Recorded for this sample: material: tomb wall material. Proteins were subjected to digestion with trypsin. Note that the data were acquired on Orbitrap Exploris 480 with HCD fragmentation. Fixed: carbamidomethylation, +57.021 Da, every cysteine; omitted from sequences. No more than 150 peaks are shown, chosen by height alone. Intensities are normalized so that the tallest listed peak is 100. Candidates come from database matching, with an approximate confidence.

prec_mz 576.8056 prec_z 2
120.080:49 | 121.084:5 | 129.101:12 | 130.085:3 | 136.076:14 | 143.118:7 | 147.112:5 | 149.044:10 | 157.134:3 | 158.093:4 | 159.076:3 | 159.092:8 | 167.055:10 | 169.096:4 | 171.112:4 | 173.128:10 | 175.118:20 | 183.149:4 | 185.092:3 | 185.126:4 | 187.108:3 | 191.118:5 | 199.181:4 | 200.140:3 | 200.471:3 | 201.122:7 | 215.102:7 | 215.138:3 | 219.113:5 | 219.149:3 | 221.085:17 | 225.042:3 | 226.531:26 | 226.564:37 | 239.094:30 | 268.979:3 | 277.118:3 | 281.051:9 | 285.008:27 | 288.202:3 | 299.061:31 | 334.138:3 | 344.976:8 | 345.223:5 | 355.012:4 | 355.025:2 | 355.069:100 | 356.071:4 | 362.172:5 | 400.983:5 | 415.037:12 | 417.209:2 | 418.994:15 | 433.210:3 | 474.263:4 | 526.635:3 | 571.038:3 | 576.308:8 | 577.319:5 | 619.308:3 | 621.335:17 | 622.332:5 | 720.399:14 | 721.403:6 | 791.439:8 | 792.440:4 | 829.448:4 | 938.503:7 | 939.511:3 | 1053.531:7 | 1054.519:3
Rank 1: VDFAVFEVAR (prob. 99%)
Mods: none | Precursor error: -0.7 ppm | Bonds covered: 8 of 9 | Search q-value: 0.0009 | Neutral mass: 1151.597 Da | Residues whose order the peaks leave open: V8-A9
Peaks accounted for: 120.08 [immonium F], 121.08 [immonium F+i], 158.09 [y1-NH3], 175.12 [y1], 187.11 [a2], 215.10 [b2], 334.14 [int. DFA], 345.22 [y3], 362.17 [b3], 433.21 [b4], 474.26 [y4], 621.34 [y5], 720.40 [y6], 721.40 [y6+i], 791.44 [y7], 792.44 [y7+i], 938.50 [y8], 939.51 [y8+i], 1053.53 [y9]